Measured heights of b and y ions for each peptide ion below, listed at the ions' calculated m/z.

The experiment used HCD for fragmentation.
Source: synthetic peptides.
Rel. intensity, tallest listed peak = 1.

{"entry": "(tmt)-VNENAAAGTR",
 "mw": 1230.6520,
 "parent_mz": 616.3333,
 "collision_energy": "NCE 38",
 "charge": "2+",
 "m_z": [175.119,329.239,333.188,404.225,443.282,475.262,572.324,660.342,686.367,757.404,789.385,828.441,899.478,903.428,1057.548],
 "y": [1.000,0.440,0.110,0.150,0.140,0.130,0.250,0.270,0.320,0.380,0.130,0.460,0.350,0.670,0.170],
 "ion": ["y1","b1","y3","y4","b2","y5","b3","y7","b4","b5","y8","b6","b7","y9","b9"]}

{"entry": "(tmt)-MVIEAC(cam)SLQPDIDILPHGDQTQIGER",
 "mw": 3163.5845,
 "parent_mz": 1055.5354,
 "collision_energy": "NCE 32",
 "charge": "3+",
 "m_z": [175.119,304.162,361.211,460.279,474.267,502.244,570.773,573.363,602.326,619.300,675.842,702.406,732.384,773.443,789.897,831.432,846.439,933.474,946.459,952.479,1003.480,1016.508,1020.506,1116.566,1133.590,1140.539,1167.587,1237.592,1261.648,1296.622,1350.676,1463.760,1473.728,1578.787,1691.871,1701.839,1903.951,1928.007],
 "y": [0.080,0.010,0.070,0.170,0.060,0.020,0.380,0.200,0.040,0.740,0.130,0.300,0.080,0.240,0.020,0.210,0.070,0.190,0.040,0.180,0.380,0.020,0.290,0.050,0.250,0.130,0.020,1.000,0.700,0.020,0.120,0.050,0.040,0.050,0.020,0.030,0.030,0.020],
 "ion": ["y1","y2","b1","b2","y4","y9++","y10++","b3","y5","y11++","y12++","b4","y13++","b5","y14++","y7","y15++","b6","y8","y17++","y9","y18++","b7","y20++","b8","y10","b19++","y11","b9","y23++","y12","y13","b11","y14","y15","b13","y17","b15"]}

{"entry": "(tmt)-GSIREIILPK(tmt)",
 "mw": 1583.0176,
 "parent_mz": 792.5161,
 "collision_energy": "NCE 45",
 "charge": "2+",
 "m_z": [287.192,374.224,376.276,386.729,443.271,473.328,487.308,586.413,643.409,772.451,885.536,998.620,1111.704],
 "y": [0.200,0.357,0.757,0.071,0.114,1.000,0.271,0.100,0.157,0.114,0.129,0.143,0.071],
 "ion": ["b1","b2","y1","b5++","b6++","y2","b3","y3","b4","b5","b6","b7","b8"]}

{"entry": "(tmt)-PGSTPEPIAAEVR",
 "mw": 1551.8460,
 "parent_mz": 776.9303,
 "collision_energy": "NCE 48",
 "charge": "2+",
 "m_z": [175.119,274.187,384.244,403.230,471.276,474.267,545.304,572.324,755.441,798.419,981.536,1008.556,1079.593,1226.638],
 "y": [0.990,1.000,0.260,0.060,0.410,0.090,0.120,0.580,0.460,0.620,0.120,0.040,0.040,0.020],
 "ion": ["y1","y2","b2","y3","b3","y4","y5","b4","y7","b6","y9","b8","b9","y12"]}

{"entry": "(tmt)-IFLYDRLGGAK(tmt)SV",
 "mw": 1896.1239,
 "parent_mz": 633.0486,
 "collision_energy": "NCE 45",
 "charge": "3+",
 "m_z": [118.086,205.118,343.254,490.323,508.824,519.303,562.376,566.338,603.407,632.866,647.869,668.385,690.435,704.411,747.456,766.470,777.946,860.540,881.497,1294.732,1335.762],
 "y": [0.030,0.060,1.000,0.970,0.310,0.090,0.210,0.030,0.860,0.040,0.040,0.020,0.140,0.040,0.570,0.180,0.110,0.330,0.380,0.030,0.030],
 "ion": ["y1","y2","b1","b2","y8++","b6++","y3","y9++","b3","b9++","y10++","b10++","y5","y11++","y6","b4","y12++","y7","b5","y10","b10"]}